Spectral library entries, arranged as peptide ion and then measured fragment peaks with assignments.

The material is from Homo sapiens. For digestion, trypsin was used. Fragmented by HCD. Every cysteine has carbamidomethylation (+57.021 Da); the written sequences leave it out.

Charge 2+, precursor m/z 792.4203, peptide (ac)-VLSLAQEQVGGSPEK
110.071   13.1;
114.091   34.7 (a1);
120.080   11.2;
128.107   12.7;
129.102   15.1 (y1-H2O);
130.086   8.9 (y1-NH3);
136.075   13.5;
147.113   27.9 (y1);
201.124   17.7 (internal LS);
204.133   10.2;
227.175   71.3 (a2);
237.160   10.3 (b2-H2O);
244.166   8.9;
255.171   38.5 (b2);
324.192   50.9 (b3-H2O);
342.202   69.2 (b3);
373.209   38.3 (y3);
437.276   26.1 (b4-H2O);
455.287   16.8 (b4);
486.270   13.4;
517.258   8.5 (y5);
526.325   14.9 (b5);
574.283   35.1 (y6);
673.356   18.6 (y7);
783.400   17.3;
801.415   25.6 (y8);
930.451   38.3 (y9);
1010.553   9.0 (b9);
1013.996   8.3;
1040.503   8.6 (y10-H2O);
1041.487   11.3 (y10-NH3);
1058.509   55.4 (y10);
1095.490   11.3;
1096.498   24.0;
1111.537   9.1 (y11-H2O);
1129.548   99.5 (y11);
1242.622   28.3 (y12);
1311.665   9.9 (y13-H2O);
1312.642   8.7 (y13-NH3);
1329.663   100.0 (y13)
Chance of being right: 99%